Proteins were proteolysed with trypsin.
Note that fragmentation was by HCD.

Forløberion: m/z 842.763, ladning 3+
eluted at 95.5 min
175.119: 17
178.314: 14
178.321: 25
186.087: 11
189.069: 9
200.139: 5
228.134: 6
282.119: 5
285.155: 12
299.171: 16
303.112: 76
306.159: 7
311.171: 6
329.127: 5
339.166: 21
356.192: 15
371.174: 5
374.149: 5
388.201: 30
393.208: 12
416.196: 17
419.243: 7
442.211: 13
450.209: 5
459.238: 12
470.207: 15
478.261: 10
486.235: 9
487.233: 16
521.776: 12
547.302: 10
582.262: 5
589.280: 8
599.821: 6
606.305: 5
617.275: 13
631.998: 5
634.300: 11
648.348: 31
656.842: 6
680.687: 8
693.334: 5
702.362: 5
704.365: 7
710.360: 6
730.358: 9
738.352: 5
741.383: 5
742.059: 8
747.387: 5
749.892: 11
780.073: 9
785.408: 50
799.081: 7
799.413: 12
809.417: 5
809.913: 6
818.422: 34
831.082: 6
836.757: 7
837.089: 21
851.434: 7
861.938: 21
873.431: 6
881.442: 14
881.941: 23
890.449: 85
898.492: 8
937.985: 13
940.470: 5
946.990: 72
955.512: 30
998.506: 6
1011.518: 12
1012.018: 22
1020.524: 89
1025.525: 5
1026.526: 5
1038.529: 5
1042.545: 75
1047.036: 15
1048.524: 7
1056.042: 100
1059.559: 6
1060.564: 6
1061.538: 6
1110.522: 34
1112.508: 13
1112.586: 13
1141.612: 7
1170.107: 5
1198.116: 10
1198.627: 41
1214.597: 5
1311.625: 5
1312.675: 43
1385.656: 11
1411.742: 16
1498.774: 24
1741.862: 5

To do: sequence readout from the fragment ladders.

Precursor at m/z 842.763 and 3+, hence neutral mass 2525.267 Da.

y ladder, starting at 19.018 for water plus a proton, read from the C-terminus:
y1 175.119: +156.101 = R
y2 306.159: +131.040 = M
y3 419.243: +113.084 = L/I
y4 547.302: +128.059 = Q
y5 648.348: +101.046 = T
y6 785.408: +137.060 = H
y7 898.492: +113.084 = L/I
y8 955.512: +57.020 = G
y9 1042.545: +87.033 = S
y10 1141.612: +99.067 = V
y11 1198.627: +57.015 = G
y12 1312.675: +114.048 = N
y13 1411.742: +99.067 = V
y14 1498.774: +87.032 = S
Delta mass, final y ion to intact peptide (MH+): 1027.50 = a gap that this step does not resolve

The b ions, taken from the N-terminus, build up from a proton (1.007):
b2 189.069: +188.062 = maybe G + M, or S + T; order not shown
b3 303.112: +114.043 = N
b4 416.196: +113.084 = L/I
b5 487.233: +71.037 = A
b6 634.300: +147.067 = F
b7 747.387: +113.087 = L/I
b 1214.597: +467.210 = a gap that this step does not resolve
b 1385.656: +171.059 = maybe G + N; order not shown
b 1741.862: +356.206 = a gap that this step does not resolve

b 747.387 plus y 1498.774 differs from the neutral mass plus two protons by 281.12 = a gap that this step does not resolve

What the steps support is [188.062 Da]NLAFL[281.12 Da]SVNGVSGLHTQLMR; they leave the rest open. L = Leu or Ile.

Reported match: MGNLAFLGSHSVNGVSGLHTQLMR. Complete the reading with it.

The gap of 188.062 is MG, calculated 188.062.
The gap of 281.12 is GSH, calculated 281.112.
Total: 2525.263 Da calculated, 2525.267 Da from the precursor.

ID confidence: near certain
Peak assignments:
175.119	y1
189.069	b2
200.139	int NL-CO
228.134	int NL
282.119	int GSH
285.155	int GNL
299.171	int NLA
303.112	b3
306.159	y2
356.192	int GNLA
388.201	a4
393.208	y6 2+
416.196	b4
419.243	y3
459.238	a5
470.207	b5-NH3
478.261	y8 2+
487.233	b5
521.776	y9 2+
547.302	y4
599.821	y11 2+
606.305	a6
617.275	b6-NH3
634.300	b6
648.348	y5
656.842	y12 2+
693.334	b14 2+
730.358	b7-NH3
741.383	y14-NH3 2+
742.059	y21 3+
747.387	b7
749.892	y14 2+
780.073	y22 3+
785.408	y6
799.081	y23 3+
799.413	y23 3+ 13C
809.417	y15-H2O 2+
809.913	y15-NH3 2+
818.422	y15 2+
836.757	precursor-H2O 3+
837.089	precursor-NH3 3+
861.938	y16 2+
873.431	b9-H2O
881.442	y17-H2O 2+
881.941	y17-NH3 2+
890.449	y17 2+
898.492	y7
937.985	y18-H2O 2+
946.990	y18 2+
955.512	y8
1011.518	y19-H2O 2+
1012.018	y19-NH3 2+
1020.524	y19 2+
1025.525	y9-NH3
1026.526	y9-NH3 13C
1042.545	y9
1047.036	y20-H2O 2+
1056.042	y20 2+
1112.586	y21 2+
1141.612	y10
1198.116	y23 2+
1198.627	y11
1214.597	b12
1311.625	b13-NH3
1312.675	y12
1385.656	b14
1411.742	y13
1498.774	y14
1741.862	b18